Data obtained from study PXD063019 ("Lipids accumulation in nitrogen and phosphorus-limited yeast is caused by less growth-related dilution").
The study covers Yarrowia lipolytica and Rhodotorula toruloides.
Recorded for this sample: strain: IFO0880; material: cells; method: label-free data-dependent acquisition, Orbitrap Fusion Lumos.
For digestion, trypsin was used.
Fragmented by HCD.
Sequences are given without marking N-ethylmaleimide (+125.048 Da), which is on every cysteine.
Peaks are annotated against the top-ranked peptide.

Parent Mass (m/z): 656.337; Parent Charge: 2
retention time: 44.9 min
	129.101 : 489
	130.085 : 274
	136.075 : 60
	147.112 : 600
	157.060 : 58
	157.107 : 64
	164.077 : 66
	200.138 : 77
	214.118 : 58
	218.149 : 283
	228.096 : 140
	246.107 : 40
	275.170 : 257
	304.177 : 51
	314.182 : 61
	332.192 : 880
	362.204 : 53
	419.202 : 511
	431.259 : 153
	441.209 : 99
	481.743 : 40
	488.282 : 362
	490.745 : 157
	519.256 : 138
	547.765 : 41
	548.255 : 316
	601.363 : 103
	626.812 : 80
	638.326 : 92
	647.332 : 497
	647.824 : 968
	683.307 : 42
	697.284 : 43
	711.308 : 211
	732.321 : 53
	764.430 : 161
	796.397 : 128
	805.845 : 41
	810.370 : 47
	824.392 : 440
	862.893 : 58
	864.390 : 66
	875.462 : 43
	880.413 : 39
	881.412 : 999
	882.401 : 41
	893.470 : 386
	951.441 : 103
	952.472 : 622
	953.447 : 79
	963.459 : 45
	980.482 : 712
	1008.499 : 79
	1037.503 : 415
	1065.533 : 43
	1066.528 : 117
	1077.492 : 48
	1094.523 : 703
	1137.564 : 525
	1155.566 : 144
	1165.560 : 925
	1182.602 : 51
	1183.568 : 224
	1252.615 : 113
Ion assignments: y1 +K = 147.112; y2 +A = 218.149; y3 +G = 275.170; y4 +G = 332.192; y5 +V = 431.259; y6 +G = 488.282; y7 +L = 601.363; y8 +Y = 764.430; y9 +E = 893.470; y10 +D = 1008.499; y11 +F = 1155.566; b2 +RF = 304.177; b3 +D = 419.202; b5 +EY = 711.308; b6 +L = 824.392; b7 +G = 881.412; b7++ = 441.209; b8 +V = 980.482; b8++ = 490.745; b9 +G = 1037.503; b9++ = 519.256; b10 +G = 1094.523; b10++ = 547.765; b11 +A = 1165.560; y1-H2O = 129.101; y1-NH3 = 130.085; y2-H2O = 200.138; y4-H2O = 314.182; y9-H2O = 875.462; y11-H2O = 1137.564; b7-NH3 = 864.390; b8-NH3 = 963.459; b8-H2O++ = 481.743; b10-NH3 = 1077.492; a6 = 796.397; a10 = 1066.528; precursor-H2O++ = 647.332; precursor-NH3++ = 647.824; internal GVG = 214.118; Y immonium = 136.075
Potential peptides:
* RFDEYLGVGGAK (confidence 99%)
Theoretical neutral mass: 1310.6619 Da; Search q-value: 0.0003; From protein: BY PROTMAP: gi|647403466|emb|CDR49580.1| RHTO0S28e00892g1_1 [Rhodosporidium toruloides] (FGENESH: predicted gene_5.225, A0A0K3CAR3); Organism: Rhodotorula toruloides; Measured neutral mass: 1310.659 Da; Stretches of unproven order: none